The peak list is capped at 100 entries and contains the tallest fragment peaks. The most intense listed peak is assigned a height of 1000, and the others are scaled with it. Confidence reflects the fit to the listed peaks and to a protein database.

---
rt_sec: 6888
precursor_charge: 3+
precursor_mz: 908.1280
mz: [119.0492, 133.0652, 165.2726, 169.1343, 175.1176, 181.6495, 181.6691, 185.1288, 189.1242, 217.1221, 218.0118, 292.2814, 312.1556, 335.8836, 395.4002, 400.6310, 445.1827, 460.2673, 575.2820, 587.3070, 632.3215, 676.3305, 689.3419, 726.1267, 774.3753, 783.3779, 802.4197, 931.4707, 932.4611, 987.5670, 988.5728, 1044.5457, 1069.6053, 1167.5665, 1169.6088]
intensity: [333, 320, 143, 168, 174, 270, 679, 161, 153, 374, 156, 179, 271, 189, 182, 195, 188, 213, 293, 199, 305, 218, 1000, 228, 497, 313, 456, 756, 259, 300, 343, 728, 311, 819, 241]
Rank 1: SVVHEAAGTTVDPVDSLIELGGDVWR
Confidence: probable
Modified residues: none
Molecular formula: C119H188N32O41
Calculated mass: 2721.3610 Da
Matched intensity: 52%
Bond coverage: 10 of 25
Organism: Mycobacterium tuberculosis
Observed mass: 2721.362 Da
Ions assigned: 175.1176 = y1 | 312.1556 = b6++ | 460.2673 = y3 | 575.2820 = b12-H2O++ | 632.3215 = y5 | 676.3305 = b7-H2O | 689.3419 = y6 | 774.3753 = b16-H2O++ | 783.3779 = b16++ | 802.4197 = y7 | 931.4707 = y8 | 1044.5457 = y9 | 1167.5665 = b12

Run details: Source organism: Mycobacterium tuberculosis H37Rv. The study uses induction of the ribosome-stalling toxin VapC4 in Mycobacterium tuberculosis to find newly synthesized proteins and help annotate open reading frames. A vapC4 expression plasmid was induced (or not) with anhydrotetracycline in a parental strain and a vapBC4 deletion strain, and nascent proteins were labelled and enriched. Peptides were generated by digestion with trypsin. The instrument was Orbitrap Eclipse.